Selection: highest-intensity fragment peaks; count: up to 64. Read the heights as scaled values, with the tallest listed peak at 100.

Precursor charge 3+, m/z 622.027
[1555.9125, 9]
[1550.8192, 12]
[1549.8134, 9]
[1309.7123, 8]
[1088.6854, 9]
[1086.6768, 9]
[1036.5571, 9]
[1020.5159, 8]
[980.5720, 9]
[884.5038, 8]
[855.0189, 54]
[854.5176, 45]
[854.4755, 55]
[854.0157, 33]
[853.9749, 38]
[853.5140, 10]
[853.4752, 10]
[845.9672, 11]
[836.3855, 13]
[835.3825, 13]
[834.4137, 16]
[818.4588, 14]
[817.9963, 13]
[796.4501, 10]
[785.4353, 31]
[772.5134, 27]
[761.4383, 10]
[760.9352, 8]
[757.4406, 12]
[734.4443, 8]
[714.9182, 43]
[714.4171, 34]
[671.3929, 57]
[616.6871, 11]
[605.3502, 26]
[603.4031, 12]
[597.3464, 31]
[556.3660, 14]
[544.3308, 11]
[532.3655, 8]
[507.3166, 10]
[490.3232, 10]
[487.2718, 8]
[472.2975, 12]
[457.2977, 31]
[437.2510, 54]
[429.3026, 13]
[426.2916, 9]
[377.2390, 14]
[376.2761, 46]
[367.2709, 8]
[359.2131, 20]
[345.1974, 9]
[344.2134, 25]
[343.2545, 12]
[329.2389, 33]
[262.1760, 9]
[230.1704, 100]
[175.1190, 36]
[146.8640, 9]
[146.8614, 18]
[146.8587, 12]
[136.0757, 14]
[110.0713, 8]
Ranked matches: {"[+229.1629]-NLVDNVAK[+229.1629]DYVR": "high"}
Modified residues: a TMT 6/10/11-plex tag on the N-terminus and a TMT 6/10/11-plex tag on K8
Formula: C77[13C]8H140N20[15N]2O24
Cleavages seen: 8 of 11
Observed mass: 1863.059 Da
Fragment assignments: immonium Y (136.0757) | y1 (175.1190) | intact tag (230.1704) | b1 (344.2134) | a2 (429.3026) | y3 (437.2510) | b2 (457.2977) | internal-AK[+229.1629]D (544.3308) | b3 (556.3660) | y8++ (597.3464) | b4 (671.3929) | b9++ (714.4171) | b9++ isotope (714.9182) | a5 (757.4406) | y11++ (760.9352) | y11++ isotope (761.4383) | b5 (785.4353) | b6 (884.5038) | y6 (980.5720)

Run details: Species in the dataset: Homo sapiens and Bos taurus. The study maps C-terminal cyclic imide post-translational modifications in proteins and tests whether the E3 ligase adaptor cereblon recognises them as degrons. Proteomes of tissues (red blood cells, bovine lens) and human cell lines were profiled by TMT-labelled quantitative proteomics to see how cereblon regulates these modifications globally. Sample conditions: strain: HEK293T; material: cells. Digestion enzyme: trypsin. Spectra were recorded on Orbitrap Fusion Lumos using HCD fragmentation.